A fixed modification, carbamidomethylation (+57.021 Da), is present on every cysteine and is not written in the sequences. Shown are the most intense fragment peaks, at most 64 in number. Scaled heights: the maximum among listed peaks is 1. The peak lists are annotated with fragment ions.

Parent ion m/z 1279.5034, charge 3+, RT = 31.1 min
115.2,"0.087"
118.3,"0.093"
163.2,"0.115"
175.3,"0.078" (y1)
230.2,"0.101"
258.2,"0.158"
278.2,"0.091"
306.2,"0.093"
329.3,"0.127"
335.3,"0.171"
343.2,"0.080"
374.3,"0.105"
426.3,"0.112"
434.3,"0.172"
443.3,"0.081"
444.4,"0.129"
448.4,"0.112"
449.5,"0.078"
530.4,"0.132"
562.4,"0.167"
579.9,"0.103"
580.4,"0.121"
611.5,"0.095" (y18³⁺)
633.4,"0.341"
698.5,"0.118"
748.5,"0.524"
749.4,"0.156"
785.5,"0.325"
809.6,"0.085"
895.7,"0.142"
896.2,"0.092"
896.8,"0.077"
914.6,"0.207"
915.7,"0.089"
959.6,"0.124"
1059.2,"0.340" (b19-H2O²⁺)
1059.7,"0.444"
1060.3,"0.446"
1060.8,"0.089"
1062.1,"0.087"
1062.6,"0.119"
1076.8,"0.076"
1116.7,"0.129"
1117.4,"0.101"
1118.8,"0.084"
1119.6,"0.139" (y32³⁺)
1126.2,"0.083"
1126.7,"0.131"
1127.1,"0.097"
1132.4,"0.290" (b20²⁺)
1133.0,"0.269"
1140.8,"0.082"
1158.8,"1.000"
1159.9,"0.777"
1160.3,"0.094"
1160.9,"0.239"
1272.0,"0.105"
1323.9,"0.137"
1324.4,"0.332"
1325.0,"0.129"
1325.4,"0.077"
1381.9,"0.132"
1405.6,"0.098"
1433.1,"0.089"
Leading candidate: AMDYSSSSEEVESSEEEEEEGDGEPSEGSRDTPGGR
P(correct): 55%

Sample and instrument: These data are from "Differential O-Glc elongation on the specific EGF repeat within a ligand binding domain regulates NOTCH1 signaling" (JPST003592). Organisms in this study: Homo sapiens and Mus musculus. Protease: trypsin. For these measurements the instrument was Orbitrap Fusion and fragmentation was done by HCD. Low-resolution MS/MS; allow 0.5 m/z on fragment masses.